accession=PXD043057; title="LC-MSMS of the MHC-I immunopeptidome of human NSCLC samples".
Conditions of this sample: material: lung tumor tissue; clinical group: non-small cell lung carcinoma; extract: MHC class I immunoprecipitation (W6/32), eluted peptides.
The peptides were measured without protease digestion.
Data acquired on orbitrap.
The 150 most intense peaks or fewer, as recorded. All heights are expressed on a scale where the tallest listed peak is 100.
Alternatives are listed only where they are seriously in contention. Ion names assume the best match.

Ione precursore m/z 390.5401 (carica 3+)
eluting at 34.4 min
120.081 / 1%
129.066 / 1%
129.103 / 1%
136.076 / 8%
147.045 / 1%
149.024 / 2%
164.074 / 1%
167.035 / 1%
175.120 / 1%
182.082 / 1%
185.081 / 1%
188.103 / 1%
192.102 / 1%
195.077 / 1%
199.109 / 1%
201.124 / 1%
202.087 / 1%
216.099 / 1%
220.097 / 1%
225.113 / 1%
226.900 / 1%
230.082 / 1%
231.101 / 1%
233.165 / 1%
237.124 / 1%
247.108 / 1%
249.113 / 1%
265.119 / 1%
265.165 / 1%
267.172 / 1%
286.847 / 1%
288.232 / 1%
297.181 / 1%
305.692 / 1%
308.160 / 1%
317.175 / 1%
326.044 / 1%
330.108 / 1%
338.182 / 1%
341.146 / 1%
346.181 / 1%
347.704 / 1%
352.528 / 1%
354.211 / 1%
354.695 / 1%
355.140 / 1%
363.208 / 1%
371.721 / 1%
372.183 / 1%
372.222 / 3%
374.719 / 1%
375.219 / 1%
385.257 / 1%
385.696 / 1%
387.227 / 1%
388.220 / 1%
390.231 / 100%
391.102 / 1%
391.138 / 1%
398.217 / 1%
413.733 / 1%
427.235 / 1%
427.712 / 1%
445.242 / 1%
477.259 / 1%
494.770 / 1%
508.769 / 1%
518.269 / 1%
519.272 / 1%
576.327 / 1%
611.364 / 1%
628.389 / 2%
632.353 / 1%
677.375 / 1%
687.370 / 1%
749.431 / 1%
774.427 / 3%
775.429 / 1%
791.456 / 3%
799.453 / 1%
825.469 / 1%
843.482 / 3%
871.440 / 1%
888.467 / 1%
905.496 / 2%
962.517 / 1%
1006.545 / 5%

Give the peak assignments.
y1: 182.082
y2: 338.182
y4(2+): 297.181
y5(2+): 347.704
y6: 791.456
y7: 905.496
y8: 1006.545
b2: 265.119
b8(2+): 494.770
y3-NH3: 477.259
y4-NH3: 576.327
y5-NH3: 677.375
y6-NH3: 774.427
y6-H2O(2+): 387.227
y7-NH3: 888.467
b2-H2O: 247.108
a2: 237.124
int. TN-CO: 188.103
int. PT: 199.109
int. TV: 201.124
int. TN: 216.099
Y immonium: 136.076
y6-NH3 iso1: 775.429

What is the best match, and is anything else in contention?
YTNPTVRRY
Confidence in the match: 99%